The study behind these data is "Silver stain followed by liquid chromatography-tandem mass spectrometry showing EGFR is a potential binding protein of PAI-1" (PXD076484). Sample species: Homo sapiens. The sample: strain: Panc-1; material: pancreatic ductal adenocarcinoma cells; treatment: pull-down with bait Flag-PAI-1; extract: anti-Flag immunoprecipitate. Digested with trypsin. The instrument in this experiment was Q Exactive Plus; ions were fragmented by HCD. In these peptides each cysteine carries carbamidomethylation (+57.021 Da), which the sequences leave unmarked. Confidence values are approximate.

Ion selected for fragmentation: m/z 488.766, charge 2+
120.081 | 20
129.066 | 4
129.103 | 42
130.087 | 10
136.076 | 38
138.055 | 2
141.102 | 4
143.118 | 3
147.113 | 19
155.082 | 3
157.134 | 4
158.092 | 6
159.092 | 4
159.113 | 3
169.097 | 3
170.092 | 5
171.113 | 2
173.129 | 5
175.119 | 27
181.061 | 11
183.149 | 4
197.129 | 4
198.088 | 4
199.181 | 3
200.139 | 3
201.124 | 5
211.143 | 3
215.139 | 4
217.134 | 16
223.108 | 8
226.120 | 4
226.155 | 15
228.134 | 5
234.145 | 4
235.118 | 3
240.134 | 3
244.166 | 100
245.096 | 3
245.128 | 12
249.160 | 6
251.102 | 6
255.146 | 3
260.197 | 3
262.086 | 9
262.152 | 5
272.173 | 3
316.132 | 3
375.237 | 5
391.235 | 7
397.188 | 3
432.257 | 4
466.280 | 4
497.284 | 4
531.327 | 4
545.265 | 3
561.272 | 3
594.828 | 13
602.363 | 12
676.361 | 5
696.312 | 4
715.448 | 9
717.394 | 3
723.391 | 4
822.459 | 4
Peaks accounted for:
  175.119 y1
  262.152 y2
  432.257 y4
  531.327 y5
  717.394 y6
  545.265 b5
  158.092 y1-NH3
  245.128 y2-NH3
  159.092 immonium W
Assignment: ASTWVVASR
ID confidence: 0.80
Lower-ranked matches: NM(ox)INIISR, probability 0.10
Measured neutral mass: 975.517 Da